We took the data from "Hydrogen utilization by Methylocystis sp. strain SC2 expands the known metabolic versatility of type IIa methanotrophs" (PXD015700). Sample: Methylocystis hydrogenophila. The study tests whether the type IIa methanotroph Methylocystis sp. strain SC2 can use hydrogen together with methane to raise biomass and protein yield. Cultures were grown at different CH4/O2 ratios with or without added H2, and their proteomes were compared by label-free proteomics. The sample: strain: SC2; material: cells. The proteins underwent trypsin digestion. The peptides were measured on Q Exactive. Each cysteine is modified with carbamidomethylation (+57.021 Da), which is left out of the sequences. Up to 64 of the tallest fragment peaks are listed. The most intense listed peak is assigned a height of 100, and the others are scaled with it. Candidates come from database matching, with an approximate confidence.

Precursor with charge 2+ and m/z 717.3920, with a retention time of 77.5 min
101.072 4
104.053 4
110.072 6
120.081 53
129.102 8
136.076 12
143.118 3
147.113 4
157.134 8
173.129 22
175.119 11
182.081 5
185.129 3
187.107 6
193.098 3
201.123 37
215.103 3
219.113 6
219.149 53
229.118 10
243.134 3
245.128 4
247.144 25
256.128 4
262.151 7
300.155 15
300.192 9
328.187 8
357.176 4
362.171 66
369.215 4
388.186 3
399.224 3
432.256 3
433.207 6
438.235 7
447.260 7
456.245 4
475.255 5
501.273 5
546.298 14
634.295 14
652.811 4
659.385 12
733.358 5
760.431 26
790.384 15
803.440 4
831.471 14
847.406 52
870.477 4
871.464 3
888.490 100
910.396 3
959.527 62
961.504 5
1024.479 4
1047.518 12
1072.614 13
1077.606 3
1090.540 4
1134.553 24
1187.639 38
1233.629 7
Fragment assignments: y1 = 175.119 | y2 = 262.151 | y4 = 432.256 | y6 = 659.385 | y7 = 760.431 | y8 = 831.471 | y10 = 959.527 | y11 = 1072.614 | y12 = 1187.639 | b2 = 247.144 | b3 = 362.171 | b4 = 475.255 | b5 = 546.298 | b9 = 888.490 | y9-NH3 = 871.464 | b9-H2O = 870.477 | a2 = 219.149 | a4 = 447.260 | int. LA-CO = 157.134 | int. LA = 185.129 | int. VS = 187.107 | int. DL-CO = 201.123 | int. VD = 215.103 | int. DL = 229.118 | int. DLA = 300.155 | int. VDL = 328.187 | int. DLAG = 357.176 | int. VDLA = 399.224 | F immonium = 120.081
Likeliest peptide: FVDLAGATINAVSR
ID confidence: confident
Chemical formula: C63H104N18O20
Monoisotopic mass: 1432.7674 Da
Share of listed intensity explained: 68%
Bond coverage: 11 of 13
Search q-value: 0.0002
Measured neutral mass: 1432.769 Da